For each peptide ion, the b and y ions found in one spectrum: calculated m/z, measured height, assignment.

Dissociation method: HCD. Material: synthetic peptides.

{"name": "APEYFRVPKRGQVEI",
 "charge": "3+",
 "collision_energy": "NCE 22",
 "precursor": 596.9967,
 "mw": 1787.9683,
 "mz": [132.10, 169.10, 261.14, 298.14, 432.22, 664.89, 715.39, 746.43, 764.92, 810.95, 829.44, 859.47],
 "i": [250, 208, 42, 125, 42, 208, 42, 417, 292, 1000, 792, 250],
 "ann": ["y1", "b2", "y2", "b3", "b7^2", "y11^2", "b12^2", "y12^2", "b13^2", "y13^2", "b14^2", "y14^2"]}

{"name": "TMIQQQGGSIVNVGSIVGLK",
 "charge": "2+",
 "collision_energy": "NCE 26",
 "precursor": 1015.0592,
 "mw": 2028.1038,
 "mz": [233.10, 317.22, 346.18, 416.29, 474.24, 602.30, 673.42, 730.36, 772.49, 842.47, 886.54, 899.02, 985.60, 1044.51, 1098.69, 1242.74, 1299.76, 1356.69, 1427.82, 1555.88],
 "i": [220, 240, 100, 60, 90, 250, 340, 120, 80, 330, 460, 120, 420, 80, 110, 190, 1000, 130, 500, 110],
 "ann": ["b2", "y3", "b3", "y4", "b4", "b5", "y7", "b6", "y8", "y17^2", "y9", "y18^2", "y10", "b10", "y11", "y13", "y14", "b13", "y15", "y16"]}

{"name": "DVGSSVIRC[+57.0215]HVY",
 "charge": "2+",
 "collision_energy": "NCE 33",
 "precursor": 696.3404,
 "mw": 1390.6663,
 "mz": [182.08, 215.10, 272.12, 281.15, 359.16, 418.21, 424.22, 446.19, 473.75, 517.27, 545.26, 556.27, 560.78, 578.24, 589.29, 605.80, 638.83, 658.34, 734.34, 814.44, 847.42, 946.49, 974.47, 1033.52, 1111.53, 1120.56, 1177.58],
 "i": [140, 610, 280, 220, 110, 70, 10, 50, 30, 80, 50, 1000, 90, 60, 310, 350, 190, 30, 220, 100, 270, 200, 220, 220, 300, 120, 530],
 "ann": ["y1", "b2", "b3", "y2", "b4", "y3", "y6^2", "b5", "y7^2", "y8^2", "b6", "b10^2", "y9^2", "y4", "y10^2", "b11^2", "y11^2", "b7", "y5", "b8", "y6", "y7", "b9", "y8", "b10", "y9", "y10"]}

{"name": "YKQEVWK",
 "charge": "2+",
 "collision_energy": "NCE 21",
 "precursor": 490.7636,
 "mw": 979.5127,
 "mz": [147.11, 275.14, 292.17, 333.19, 409.23, 417.71, 420.22, 432.26, 549.27, 561.30, 648.34, 689.36, 817.46, 834.41],
 "i": [220, 80, 570, 180, 370, 20, 80, 100, 50, 150, 90, 1000, 80, 140],
 "ann": ["y1", "b4^2", "b2", "y2", "y6^2", "b6^2", "b3", "y3", "b4", "y4", "b5", "y5", "y6", "b6"]}

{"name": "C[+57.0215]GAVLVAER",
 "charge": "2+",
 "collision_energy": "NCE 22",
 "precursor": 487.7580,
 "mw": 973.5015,
 "mz": [175.12, 218.06, 289.10, 304.16, 375.20, 388.16, 474.27, 501.25, 587.35, 600.32, 671.35, 686.42, 757.46, 800.40, 814.48],
 "i": [40, 230, 800, 60, 280, 430, 500, 190, 1000, 100, 20, 610, 280, 20, 110],
 "ann": ["y1", "b2", "b3", "y2", "y3", "b4", "y4", "b5", "y5", "b6", "b7", "y6", "y7", "b8", "y8"]}